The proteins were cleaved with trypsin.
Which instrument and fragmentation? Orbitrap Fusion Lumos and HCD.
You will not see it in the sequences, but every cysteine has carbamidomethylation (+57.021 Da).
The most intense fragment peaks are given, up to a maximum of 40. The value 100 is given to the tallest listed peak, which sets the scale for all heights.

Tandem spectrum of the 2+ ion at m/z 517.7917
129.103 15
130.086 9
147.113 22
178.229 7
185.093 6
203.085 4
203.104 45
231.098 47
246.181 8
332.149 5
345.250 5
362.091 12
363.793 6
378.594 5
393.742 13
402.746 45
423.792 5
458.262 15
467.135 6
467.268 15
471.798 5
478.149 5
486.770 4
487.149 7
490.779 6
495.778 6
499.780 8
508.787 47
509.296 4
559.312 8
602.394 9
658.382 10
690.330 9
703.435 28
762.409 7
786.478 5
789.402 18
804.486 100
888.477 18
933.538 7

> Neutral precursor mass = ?
The expression (m/z − 1.00728) × 2 evaluates to 1033.569 Da.

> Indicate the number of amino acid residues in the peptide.
The peptide is 9 residues long.

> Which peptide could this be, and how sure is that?
TETTKEVVK
Reliability: 99%

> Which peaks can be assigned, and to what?
147.11 y1
246.18 y2
345.25 y3
602.39 y5
703.44 y6
804.49 y7
402.75 y7++
933.54 y8
467.27 y8++
231.10 b2
332.15 b3
690.33 b6
789.40 b7
888.48 b8
129.10 y1-H2O
130.09 y1-NH3
786.48 y7-H2O
393.74 y7-H2O++
458.26 y8-H2O++
203.10 a2
508.79 p-H2O++

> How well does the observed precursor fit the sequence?
The m/z should be 517.7900 in theory, so the error is +3.2 ppm.

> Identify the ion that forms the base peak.
The ion observed at m/z 804.486 is y7. It represents the last 7 residues (TTKEVVK), charge 1+.